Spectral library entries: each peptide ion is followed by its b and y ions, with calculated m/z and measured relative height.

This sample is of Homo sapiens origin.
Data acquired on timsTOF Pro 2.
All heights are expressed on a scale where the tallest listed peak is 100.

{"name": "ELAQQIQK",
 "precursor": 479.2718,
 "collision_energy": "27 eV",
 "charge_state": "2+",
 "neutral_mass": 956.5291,
 "peaks": [[715.410, 100, "y6"], [314.171, 72, "b3"], [275.171, 54, "y2"], [388.255, 44, "y3"], [683.372, 41, "b6"], [516.314, 36, "y4"], [644.373, 31, "y5"]]}

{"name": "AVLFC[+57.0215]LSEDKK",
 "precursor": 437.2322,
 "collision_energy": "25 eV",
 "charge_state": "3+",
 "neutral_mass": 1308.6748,
 "peaks": [[440.216, 100, "y7++"], [879.424, 98, "y7"], [519.277, 89, "y4"], [275.208, 81, "y2"], [513.750, 76, "y8++"], [719.393, 72, "y6"], [390.235, 64, "y3"], [704.380, 55, "b6"], [606.309, 52, "y5"], [619.826, 49, "y10++"]]}

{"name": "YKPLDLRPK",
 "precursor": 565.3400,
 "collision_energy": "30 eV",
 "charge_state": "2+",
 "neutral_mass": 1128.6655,
 "peaks": [[838.515, 100, "y7"], [628.378, 35, "y5"], [513.351, 22, "y4"], [292.166, 22, "b2"], [741.462, 17, "y6"]]}

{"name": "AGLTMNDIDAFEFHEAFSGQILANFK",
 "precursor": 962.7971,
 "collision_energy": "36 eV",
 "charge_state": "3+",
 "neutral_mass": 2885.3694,
 "peaks": [[816.392, 100, "b8"], [869.433, 84, "y15++"], [343.198, 66, "b4"], [703.308, 54, "b7"], [804.912, 53, "y14++"], [1092.542, 50, "y19++"], [474.238, 48, "b5"], [1150.055, 47, "y20++"], [1027.452, 45, "b19++"], [1207.077, 44, "y21++"], [1272.597, 44, "y22++"], [1323.121, 40, "y23++"], [977.541, 36, "y9"], [1461.749, 27, "y13"], [1036.000, 24, "y18++"], [705.429, 20, "y6"]]}

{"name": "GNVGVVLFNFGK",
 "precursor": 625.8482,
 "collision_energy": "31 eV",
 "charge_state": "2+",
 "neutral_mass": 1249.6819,
 "peaks": [[980.556, 100, "y9"], [612.314, 93, "y5"], [725.398, 93, "y6"], [824.466, 91, "y7"], [1047.562, 69, "b10"], [328.162, 66, "b4"], [923.535, 61, "y8"], [465.246, 58, "y4"], [427.230, 47, "b5"], [351.203, 41, "y3"], [271.140, 37, "b3"], [1079.625, 8, "y10"]]}

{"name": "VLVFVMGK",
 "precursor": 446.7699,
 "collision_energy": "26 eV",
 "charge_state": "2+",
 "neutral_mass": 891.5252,
 "peaks": [[204.134, 100, "y2"], [335.175, 73, "y3"], [434.243, 57, "y4"], [581.312, 38, "y5"], [680.380, 27, "y6"], [793.464, 17, "y7"]]}

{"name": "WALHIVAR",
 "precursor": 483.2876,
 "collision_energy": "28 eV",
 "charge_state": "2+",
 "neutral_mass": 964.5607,
 "peaks": [[708.452, 100, "y6"], [458.309, 89, "y4"], [595.367, 85, "y5"], [258.124, 84, "b2"], [621.351, 73, "b5"], [779.489, 53, "y7"], [345.224, 44, "y3"]]}

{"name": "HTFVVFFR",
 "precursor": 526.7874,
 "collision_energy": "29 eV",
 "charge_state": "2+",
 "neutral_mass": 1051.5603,
 "peaks": [[814.461, 100, "y6"], [239.114, 92, "b2"], [568.324, 81, "y4"], [469.256, 72, "y3"], [915.509, 68, "y7"], [731.388, 48, "b6"], [485.251, 48, "b4"], [667.393, 48, "y5"]]}

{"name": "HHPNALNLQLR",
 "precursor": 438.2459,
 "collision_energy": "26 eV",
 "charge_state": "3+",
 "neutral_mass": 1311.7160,
 "peaks": [[529.346, 100, "y4"], [288.203, 89, "y2"], [827.510, 70, "y7"], [784.385, 55, "b7"], [756.473, 48, "y6"], [416.262, 46, "y3"], [670.342, 44, "b6"], [643.389, 38, "y5"], [275.125, 26, "b2"], [557.258, 22, "b5"]]}

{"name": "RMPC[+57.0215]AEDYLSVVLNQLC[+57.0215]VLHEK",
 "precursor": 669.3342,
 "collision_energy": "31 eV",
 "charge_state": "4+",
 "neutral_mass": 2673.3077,
 "peaks": [[676.871, 100, "y11++"], [769.922, 82, "y13++"], [430.673, 79, "b7++"], [612.263, 68, "b10++"], [726.406, 62, "y12++"], [965.509, 59, "y16++"], [513.774, 58, "y8++"], [616.269, 57, "b5"], [545.232, 53, "b4"], [512.205, 51, "b8++"], [568.747, 51, "b9++"], [1264.608, 46, "b21++"], [627.337, 38, "y10++"], [860.339, 36, "b7"], [1023.402, 32, "b8"], [385.202, 31, "b3"], [526.298, 24, "y4"], [826.464, 24, "y14++"], [745.312, 23, "b6"], [1140.583, 23, "y9"], [413.214, 19, "y3"], [1253.667, 18, "y10"], [785.397, 16, "y6"], [898.482, 4, "y7"]]}